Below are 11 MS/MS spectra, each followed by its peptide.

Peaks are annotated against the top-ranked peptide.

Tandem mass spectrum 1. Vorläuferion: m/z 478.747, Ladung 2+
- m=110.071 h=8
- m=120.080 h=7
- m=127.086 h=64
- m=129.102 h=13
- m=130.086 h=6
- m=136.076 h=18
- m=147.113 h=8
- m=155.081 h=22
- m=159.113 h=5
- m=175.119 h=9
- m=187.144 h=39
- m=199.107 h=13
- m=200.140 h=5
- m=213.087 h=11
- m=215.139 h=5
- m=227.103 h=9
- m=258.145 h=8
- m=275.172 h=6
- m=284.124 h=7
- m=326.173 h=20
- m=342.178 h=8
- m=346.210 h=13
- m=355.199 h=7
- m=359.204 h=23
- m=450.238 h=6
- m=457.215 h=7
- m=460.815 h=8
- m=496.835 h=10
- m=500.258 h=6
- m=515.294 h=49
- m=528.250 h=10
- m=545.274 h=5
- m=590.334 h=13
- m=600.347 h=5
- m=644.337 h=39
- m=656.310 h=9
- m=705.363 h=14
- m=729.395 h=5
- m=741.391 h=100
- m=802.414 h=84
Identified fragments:
147.113,y1
275.172,y2
346.210,y3
590.334,y5
705.363,y6
802.414,y7
450.238,y8(2+)
155.081,b2
129.102,y1-H2O
130.086,y1-NH3
258.145,y2-NH3
127.086,a2
326.173,internal-PDI
457.215,internal-PDIM
528.250,internal-PDIMA
656.310,internal-PDIMAQ
Ranked matches:
1. GPPDIMAQK	0.99
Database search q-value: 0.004
Protein match: Myosin-11 (Myh11, Q69ZX3)
Position in protein: 8-16
Species: Mus musculus
Peptide ends: one end was not made by the enzyme

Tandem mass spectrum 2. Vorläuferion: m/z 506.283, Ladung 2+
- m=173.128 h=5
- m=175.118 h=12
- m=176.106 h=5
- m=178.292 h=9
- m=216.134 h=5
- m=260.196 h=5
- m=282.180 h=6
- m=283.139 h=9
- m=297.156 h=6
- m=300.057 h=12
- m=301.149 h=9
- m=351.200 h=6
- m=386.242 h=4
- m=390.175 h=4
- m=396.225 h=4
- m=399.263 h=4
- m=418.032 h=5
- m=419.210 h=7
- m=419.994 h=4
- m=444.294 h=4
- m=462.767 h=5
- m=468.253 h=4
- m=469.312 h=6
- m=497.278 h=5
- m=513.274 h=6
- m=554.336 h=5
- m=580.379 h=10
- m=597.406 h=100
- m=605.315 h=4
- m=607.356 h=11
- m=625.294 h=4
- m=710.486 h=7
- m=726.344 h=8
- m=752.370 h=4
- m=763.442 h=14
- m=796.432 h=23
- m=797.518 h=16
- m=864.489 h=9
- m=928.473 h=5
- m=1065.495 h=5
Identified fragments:
260.196,y2
554.336,y4
796.432,y6
462.767,y7(2+)
216.134,b2
752.370,b6
497.278,precursor-H2O(2+)
Ranked matches:
1. SKNQFFLK	0.85
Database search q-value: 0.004
Peptide ends: one end was not made by the enzyme

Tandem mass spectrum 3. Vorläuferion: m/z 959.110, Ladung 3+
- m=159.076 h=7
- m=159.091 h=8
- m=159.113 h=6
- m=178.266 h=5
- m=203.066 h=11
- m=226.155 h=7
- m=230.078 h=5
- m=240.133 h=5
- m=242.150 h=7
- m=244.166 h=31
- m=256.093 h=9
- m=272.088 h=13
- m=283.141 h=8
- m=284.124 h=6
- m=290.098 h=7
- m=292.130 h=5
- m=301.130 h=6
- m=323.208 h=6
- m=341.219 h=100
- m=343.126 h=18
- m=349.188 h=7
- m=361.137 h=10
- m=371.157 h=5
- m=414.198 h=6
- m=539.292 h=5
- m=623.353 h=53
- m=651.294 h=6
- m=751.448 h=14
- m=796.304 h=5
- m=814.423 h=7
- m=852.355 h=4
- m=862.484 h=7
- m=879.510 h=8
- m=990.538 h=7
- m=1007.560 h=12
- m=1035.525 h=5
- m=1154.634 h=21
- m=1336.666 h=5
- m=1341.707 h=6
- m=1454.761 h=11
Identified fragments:
244.166,y2
341.219,y3
623.353,y6
751.448,y7
879.510,y8
1007.560,y9
1154.634,y10
1454.761,y12
159.076,b2
226.155,y2-H2O
323.208,y3-H2O
862.484,y8-NH3
990.538,y9-NH3
203.066,internal-DS
283.141,internal-PGQ
301.130,internal-NW
159.091,W immonium
Ranked matches:
1. ASQSVDYDGDSYMNWFQQKPGQPPK via the M+2 peak	0.90

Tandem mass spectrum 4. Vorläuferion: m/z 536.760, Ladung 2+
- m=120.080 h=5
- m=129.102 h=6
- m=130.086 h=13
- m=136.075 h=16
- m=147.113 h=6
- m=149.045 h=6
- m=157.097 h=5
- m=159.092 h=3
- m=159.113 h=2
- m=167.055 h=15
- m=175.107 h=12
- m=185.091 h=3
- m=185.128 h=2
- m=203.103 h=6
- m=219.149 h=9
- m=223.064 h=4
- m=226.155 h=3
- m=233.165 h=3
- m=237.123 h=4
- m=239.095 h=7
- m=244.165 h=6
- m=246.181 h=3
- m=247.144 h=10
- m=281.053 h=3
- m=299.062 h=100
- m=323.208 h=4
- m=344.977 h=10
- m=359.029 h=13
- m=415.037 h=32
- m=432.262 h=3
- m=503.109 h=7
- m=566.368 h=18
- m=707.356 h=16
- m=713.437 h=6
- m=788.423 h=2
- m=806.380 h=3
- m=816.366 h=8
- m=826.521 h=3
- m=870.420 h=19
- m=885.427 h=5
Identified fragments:
147.113,y1
246.181,y2
432.262,y3
707.356,y6
870.420,y7
203.103,b2
129.102,y1-H2O
130.086,y1-NH3
185.091,b2-H2O
175.107,a2
136.075,Y immonium
159.092,W immonium
Ranked matches:
1. TTYGMSWVK	0.99
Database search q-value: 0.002
Protein match: Immunoglobulin heavy variable V9-3 (Ighv9-3, A0A0B4J1J5)
Position in protein: 49-57
Species: Mus musculus
Peptide ends: one end was not made by the enzyme

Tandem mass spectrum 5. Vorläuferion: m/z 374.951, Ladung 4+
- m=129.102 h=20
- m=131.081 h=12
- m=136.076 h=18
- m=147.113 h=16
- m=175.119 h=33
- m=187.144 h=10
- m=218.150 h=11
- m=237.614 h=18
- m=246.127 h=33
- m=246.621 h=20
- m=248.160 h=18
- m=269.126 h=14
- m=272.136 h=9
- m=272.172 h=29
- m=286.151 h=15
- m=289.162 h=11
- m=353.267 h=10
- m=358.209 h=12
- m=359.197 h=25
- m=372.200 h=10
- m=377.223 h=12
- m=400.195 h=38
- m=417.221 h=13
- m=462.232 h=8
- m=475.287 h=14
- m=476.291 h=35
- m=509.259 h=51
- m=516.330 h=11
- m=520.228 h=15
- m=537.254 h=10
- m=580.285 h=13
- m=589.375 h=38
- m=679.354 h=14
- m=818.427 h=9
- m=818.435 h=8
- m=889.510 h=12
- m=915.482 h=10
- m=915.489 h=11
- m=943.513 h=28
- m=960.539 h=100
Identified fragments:
175.119,y1
289.162,y2
417.221,y3
580.285,y4
679.354,y5
960.539,y7
286.151,b2
400.195,b3
537.254,b4
818.435,b6
272.136,y2-NH3
943.513,y7-NH3
520.228,b4-NH3
372.200,a3
509.259,a4
136.076,Y immonium
Ranked matches:
1. ERNHPR(me2)VYQNR	0.85

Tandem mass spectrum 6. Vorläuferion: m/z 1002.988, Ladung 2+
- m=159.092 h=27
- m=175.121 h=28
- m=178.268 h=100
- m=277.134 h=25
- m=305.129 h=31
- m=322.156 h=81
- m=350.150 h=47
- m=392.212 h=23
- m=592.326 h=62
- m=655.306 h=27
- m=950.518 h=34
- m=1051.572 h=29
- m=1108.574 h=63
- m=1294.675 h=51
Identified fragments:
392.212,y4
592.326,y6
950.518,y10
1051.572,y11
1108.574,y12
1294.675,y13
350.150,b2
322.156,a2
159.092,W immonium
Ranked matches:
1. WYFDVWGTGTTVTVSSAK	0.90
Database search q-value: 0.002
Peptide ends: one end was not made by the enzyme

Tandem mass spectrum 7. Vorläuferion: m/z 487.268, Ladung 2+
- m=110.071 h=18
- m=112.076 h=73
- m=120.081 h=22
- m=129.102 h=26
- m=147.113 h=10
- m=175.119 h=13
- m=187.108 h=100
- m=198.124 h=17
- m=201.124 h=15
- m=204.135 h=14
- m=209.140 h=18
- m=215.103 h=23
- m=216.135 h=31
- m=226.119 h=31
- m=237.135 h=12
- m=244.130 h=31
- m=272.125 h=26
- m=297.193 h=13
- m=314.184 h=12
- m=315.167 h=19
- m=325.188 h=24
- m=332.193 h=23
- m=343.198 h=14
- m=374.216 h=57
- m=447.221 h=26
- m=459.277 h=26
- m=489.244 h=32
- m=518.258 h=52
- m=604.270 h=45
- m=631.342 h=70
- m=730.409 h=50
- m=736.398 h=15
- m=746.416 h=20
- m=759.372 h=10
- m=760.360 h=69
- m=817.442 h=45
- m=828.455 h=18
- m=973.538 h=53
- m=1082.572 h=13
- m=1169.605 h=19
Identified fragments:
147.113,y1
204.135,y2
332.193,y3
447.221,y4
518.258,y5
631.342,y6
730.409,y7
817.442,y8
244.130,b2
343.198,b3
187.108,y2-NH3
314.184,y3-H2O
315.167,y3-NH3
226.119,b2-H2O
325.188,b3-H2O
129.102,a1
216.135,a2
973.538,precursor
Ranked matches:
1. K(fo)SVLADQGK	0.90

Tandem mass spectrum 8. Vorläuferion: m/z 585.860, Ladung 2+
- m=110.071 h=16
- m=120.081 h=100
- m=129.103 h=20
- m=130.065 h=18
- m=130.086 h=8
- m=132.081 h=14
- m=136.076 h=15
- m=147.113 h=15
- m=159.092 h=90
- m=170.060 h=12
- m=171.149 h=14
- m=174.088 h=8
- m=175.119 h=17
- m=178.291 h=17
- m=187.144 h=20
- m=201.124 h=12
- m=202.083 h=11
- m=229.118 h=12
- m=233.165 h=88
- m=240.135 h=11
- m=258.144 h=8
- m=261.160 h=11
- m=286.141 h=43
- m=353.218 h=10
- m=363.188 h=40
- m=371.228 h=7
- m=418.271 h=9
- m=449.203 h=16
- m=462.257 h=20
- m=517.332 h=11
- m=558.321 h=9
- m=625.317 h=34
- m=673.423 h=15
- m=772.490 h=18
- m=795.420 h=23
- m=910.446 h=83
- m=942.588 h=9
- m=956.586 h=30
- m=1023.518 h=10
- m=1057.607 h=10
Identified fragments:
147.113,y1
418.271,y4
517.332,y5
673.423,y6
772.490,y7
942.588,y9
1057.607,y10
229.118,b2
286.141,b3
129.103,y1-H2O
130.086,y1-NH3
201.124,a2
258.144,a3
Ranked matches:
1. IDGLVK(fo)VGTLK	0.90
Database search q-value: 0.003

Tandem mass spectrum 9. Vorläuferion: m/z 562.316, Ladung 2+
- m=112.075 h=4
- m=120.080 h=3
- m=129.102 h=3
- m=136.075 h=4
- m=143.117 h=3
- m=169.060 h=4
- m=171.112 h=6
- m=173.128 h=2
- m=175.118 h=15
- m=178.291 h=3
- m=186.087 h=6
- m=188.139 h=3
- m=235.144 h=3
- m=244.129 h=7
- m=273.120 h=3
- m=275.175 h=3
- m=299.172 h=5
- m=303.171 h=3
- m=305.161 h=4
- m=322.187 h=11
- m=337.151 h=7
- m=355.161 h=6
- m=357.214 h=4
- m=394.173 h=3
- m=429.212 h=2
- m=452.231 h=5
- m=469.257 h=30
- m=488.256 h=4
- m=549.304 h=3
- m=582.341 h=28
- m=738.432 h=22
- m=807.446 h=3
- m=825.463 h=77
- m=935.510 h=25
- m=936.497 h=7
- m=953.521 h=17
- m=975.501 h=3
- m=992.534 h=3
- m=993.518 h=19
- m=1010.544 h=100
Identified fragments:
175.118,y1
322.187,y2
469.257,y3
582.341,y4
738.432,y5
825.463,y6
953.521,y7
1010.544,y8
171.112,b2
299.172,b3
305.161,y2-NH3
452.231,y3-NH3
807.446,y6-H2O
935.510,y7-H2O
936.497,y7-NH3
992.534,y8-H2O
993.518,y8-NH3
143.117,a2
186.087,internal-GQ
244.129,internal-SK(fo)
273.120,internal-GQS
357.214,internal-SK(fo)I
429.212,internal-GQSK(fo)
120.080,F immonium
Ranked matches:
1. IGQSK(fo)IFFR	0.90
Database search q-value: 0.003

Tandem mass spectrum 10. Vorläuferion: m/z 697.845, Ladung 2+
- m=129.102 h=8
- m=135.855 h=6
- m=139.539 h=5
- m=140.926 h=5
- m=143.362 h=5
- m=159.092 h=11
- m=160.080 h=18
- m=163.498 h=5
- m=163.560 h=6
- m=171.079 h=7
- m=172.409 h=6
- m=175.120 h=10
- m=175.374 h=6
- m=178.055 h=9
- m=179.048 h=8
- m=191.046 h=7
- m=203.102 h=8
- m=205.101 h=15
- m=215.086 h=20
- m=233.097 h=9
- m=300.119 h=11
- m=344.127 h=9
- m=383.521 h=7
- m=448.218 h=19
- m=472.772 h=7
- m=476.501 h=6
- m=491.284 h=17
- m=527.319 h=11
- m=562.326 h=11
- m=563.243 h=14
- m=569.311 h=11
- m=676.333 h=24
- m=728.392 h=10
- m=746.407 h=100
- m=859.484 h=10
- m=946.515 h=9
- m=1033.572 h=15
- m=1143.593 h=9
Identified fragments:
491.284,y4
562.326,y5
746.407,y7
859.484,y8
946.515,y9
1033.572,y10
233.097,b2
129.102,y1-H2O
728.392,y7-H2O
215.086,b2-H2O
344.127,b3-H2O
205.101,a2
Ranked matches:
1. MTESSLPSASK(fo)TK	0.85

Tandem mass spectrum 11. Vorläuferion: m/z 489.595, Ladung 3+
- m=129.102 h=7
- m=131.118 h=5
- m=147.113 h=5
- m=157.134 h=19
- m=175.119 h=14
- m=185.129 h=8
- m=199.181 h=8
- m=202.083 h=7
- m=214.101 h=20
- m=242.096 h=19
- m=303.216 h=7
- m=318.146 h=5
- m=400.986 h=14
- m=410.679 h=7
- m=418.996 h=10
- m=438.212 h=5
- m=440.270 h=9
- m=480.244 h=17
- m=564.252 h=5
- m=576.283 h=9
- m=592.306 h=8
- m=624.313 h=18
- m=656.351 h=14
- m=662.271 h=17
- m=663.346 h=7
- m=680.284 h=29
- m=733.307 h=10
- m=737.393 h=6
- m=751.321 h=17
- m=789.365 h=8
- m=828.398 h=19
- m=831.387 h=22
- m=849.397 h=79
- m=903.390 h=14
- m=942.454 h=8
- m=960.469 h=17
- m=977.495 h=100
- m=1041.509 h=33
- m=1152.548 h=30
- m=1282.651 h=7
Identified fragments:
175.119,y1
303.216,y2
440.270,y3
656.351,y5
828.398,y7
1041.509,y9
1282.651,y11
185.129,b2
1152.548,y10-NH3
576.283,y10-H2O(2+)
157.134,a2
Ranked matches:
1. ALLQGK(fo)GDSEHKR	0.85
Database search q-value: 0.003
Protein match: Myosin-9 (Myh9, Q8VDD5)
Position in protein: 1235-1247
Species: Mus musculus

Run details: Organisms in this study: Homo sapiens and Mus musculus. Proteolysis was carried out with trypsin. The instrument in this experiment was Orbitrap Fusion Lumos. Peaks come from MaxQuant's processed lists, in which most multiply charged fragments are given as 1+.